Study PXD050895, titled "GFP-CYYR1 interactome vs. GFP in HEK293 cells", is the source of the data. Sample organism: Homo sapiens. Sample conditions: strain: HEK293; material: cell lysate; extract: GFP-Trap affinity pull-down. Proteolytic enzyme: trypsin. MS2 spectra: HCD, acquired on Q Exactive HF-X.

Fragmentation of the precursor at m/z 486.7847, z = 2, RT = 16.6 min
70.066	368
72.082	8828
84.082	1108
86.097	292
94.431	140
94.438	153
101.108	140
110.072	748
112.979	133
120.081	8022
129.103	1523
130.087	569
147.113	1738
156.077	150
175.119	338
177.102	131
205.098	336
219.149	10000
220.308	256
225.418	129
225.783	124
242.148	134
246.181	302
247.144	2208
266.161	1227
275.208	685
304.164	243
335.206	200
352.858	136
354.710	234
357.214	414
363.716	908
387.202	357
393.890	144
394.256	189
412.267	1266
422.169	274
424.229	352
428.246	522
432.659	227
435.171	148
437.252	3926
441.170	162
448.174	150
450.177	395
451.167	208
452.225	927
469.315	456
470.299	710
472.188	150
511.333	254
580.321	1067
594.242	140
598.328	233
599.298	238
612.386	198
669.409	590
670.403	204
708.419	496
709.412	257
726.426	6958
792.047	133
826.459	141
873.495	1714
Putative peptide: VFGGTVHKK
Probability correct: 99%
Also possible: nothing close
Modified residues: none | Elemental formula: C45H73N13O11 | Theoretical neutral mass: 971.5553 Da | Mass error: -0.4 ppm | From protein: GMP synthase [glutamine-hydrolyzing] (GMPS, P49915) | Protein positions: 113-121 | Measured neutral mass: 971.555 Da
Peaks accounted for: 219.15 = a2+; 72.08 = V immonium; 120.08 = F immonium; 726.43 = y7+; 437.25 = y8++; 247.14 = b2+; 147.11 = y1+; 873.50 = y8+; 129.10 = y1-H2O+; 412.27 = y3+; 266.16 = int(HK); 84.08 = K-NH3 immonium; 363.72 = y7++; 110.07 = H immonium; 275.21 = y2+; 669.41 = y6+; 130.09 = y1-NH3+; 428.25 = y8-H2O++; 708.42 = y7-H2O+; 205.10 = int(FG); 511.33 = y4+; 304.16 = b3+; 354.71 = y7-H2O++; 335.21 = y6++; 612.39 = y5+; 394.26 = y3-H2O+; 826.46 = b8+; 101.11 = K immonium; 177.10 = int(FG-CO)